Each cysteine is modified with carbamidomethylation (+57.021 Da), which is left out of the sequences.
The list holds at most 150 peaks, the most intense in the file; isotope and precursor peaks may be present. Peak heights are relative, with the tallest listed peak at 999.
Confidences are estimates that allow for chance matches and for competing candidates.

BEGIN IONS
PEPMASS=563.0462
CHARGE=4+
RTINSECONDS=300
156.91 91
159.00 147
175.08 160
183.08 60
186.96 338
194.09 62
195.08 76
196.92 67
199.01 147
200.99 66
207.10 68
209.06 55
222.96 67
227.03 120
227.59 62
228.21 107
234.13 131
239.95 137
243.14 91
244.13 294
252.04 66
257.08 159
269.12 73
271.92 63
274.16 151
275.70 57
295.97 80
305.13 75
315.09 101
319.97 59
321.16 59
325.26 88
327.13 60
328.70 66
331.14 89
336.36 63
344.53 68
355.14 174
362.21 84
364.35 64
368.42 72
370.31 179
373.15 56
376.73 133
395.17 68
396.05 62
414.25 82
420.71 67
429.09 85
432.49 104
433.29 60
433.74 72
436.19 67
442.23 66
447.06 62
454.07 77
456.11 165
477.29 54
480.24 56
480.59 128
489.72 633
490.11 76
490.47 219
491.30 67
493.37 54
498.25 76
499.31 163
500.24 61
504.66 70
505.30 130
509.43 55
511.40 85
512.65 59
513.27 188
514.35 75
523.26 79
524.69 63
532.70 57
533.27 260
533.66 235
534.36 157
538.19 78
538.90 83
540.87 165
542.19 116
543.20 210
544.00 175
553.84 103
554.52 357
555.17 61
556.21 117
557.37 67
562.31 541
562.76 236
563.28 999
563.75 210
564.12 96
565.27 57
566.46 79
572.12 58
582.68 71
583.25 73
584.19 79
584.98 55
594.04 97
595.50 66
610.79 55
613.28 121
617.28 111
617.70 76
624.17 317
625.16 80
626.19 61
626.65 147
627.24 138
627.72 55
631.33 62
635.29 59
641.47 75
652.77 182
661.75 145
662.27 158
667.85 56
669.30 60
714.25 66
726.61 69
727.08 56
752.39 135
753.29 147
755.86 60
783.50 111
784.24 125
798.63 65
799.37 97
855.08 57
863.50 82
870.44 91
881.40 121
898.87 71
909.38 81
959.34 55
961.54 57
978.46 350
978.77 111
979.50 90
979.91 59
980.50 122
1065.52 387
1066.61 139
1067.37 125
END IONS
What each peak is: 234.13: y2+; 257.08: b2+; 370.31: b3+; 436.19: y4+; 489.72: y9++; 498.25: b5+; 523.26: y5+; 533.27: y10++; 543.20: b12++; 624.17: y6+; 625.16: y6+ iso1; 726.61: y14++; 752.39: y7+; 783.50: y16++; 881.40: y8+; 978.46: y9+; 1065.52: y10+; 1066.61: y10+ iso1
Potential peptides: {"KKLGAGEGGEASVSPEKTSTTSK": "99%"}
Chemical formula: C93H161N27O37
Share of listed intensity explained: 20%
Backbone bonds with an ion: 14 of 22
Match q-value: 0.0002
From protein: Treacle protein (TCOF1, Q13428)
Location: 1365-1387
Species: Homo sapiens
Order not shown by the fragments: G4-A5, G6-E7, E10-S12, S22-K23

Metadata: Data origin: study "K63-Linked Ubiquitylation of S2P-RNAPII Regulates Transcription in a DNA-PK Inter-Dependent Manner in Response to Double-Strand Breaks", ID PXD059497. Biological source: Homo sapiens. Sample details: strain: U2OS; material: cell lysate immunoprecipitate; treatment: neocarzinostatin; time: 2 h; antibody: S2P-RNAPII; extract: immunoprecipitation, on-bead digestion. Cleavage enzyme: trypsin. Fragmentation: HCD; instrument: Orbitrap Fusion Lumos. Fragment masses are of low resolution, good to about 0.5 m/z.